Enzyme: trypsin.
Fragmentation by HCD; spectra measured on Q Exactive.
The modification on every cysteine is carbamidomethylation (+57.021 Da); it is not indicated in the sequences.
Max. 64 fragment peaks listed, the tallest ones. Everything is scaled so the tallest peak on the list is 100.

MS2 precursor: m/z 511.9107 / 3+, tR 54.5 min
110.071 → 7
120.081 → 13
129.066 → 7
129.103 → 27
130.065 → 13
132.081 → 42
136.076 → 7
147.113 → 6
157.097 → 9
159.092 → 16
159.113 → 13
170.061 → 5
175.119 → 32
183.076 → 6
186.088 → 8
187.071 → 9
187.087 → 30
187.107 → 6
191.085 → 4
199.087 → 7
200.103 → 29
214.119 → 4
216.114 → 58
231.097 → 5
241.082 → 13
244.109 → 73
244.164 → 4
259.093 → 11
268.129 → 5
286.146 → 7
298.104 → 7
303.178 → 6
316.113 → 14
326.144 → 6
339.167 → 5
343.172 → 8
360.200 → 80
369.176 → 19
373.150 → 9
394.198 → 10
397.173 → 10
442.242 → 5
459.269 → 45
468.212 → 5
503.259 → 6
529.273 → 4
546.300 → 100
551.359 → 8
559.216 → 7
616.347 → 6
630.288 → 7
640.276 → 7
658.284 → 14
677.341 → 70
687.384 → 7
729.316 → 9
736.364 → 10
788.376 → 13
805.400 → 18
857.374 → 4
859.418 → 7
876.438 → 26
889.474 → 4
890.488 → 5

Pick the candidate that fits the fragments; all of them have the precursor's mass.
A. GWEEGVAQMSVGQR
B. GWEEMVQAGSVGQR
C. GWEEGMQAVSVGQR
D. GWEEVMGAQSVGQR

Answer: A
For the b and y ions, the match counts are 14 for A, 7 for B, 8 for C and 7 for D.

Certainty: secure
Annotation: 129.103 -> internal GV-CO, 157.097 -> internal GV, 159.092 -> immonium W, 159.113 -> internal SV-CO, 175.119 -> y1, 186.088 -> internal GQ, 187.071 -> internal EG, 187.107 -> internal SV, 200.103 -> internal AQ, 216.114 -> a2, 231.097 -> internal EE-CO, 241.082 -> internal EE-H2O, 244.109 -> b2, 259.093 -> internal EE, 298.104 -> internal EEG-H2O, 303.178 -> y2, 316.113 -> internal EEG, 343.172 -> y3-NH3, 360.200 -> y3, 373.150 -> b3, 394.198 -> y7-H2O++, 442.242 -> y4-NH3, 459.269 -> y4, 529.273 -> y5-NH3, 546.300 -> y5, 559.216 -> b5, 630.288 -> a6, 640.276 -> b6-H2O, 658.284 -> b6, 677.341 -> y6, 729.316 -> b7, 788.376 -> y7-NH3, 805.400 -> y7, 857.374 -> b8, 859.418 -> y8-NH3, 876.438 -> y8